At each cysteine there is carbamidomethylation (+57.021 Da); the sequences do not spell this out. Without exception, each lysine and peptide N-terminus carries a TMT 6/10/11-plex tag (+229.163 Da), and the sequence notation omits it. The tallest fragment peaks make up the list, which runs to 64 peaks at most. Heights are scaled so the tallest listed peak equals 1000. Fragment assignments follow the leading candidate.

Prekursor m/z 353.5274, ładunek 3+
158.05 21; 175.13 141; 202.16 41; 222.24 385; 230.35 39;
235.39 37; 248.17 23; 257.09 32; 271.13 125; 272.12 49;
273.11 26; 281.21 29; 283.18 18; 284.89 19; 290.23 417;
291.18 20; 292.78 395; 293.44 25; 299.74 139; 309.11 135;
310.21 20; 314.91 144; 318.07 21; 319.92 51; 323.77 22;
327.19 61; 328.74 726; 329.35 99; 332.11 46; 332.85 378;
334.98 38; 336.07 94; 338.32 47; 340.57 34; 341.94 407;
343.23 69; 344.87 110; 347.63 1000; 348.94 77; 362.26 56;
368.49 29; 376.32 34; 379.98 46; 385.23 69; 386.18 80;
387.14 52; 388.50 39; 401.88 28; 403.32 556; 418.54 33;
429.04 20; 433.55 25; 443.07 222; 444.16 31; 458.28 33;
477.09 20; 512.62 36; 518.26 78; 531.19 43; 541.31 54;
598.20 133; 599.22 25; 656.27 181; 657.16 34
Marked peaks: 175.13 y1 | 271.13 y2-NH3 | 328.74 b4²⁺ | 347.63 precursor-H2O³⁺ | 386.18 b5²⁺ or y3-NH3 | 403.32 y3 | 443.07 b6²⁺ | 656.27 b4 | 657.16 b4 iso1
Putative peptide: DDPVDLR, about even or DDPVLDR, less likely
The peaks leave doubt about the order of one residue pair.

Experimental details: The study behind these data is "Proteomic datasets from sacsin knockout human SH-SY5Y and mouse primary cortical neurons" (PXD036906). The sample derives from Mus musculus. The digestion used trypsin. Fragmentation by CID. Fragment tolerance: 0.5 m/z.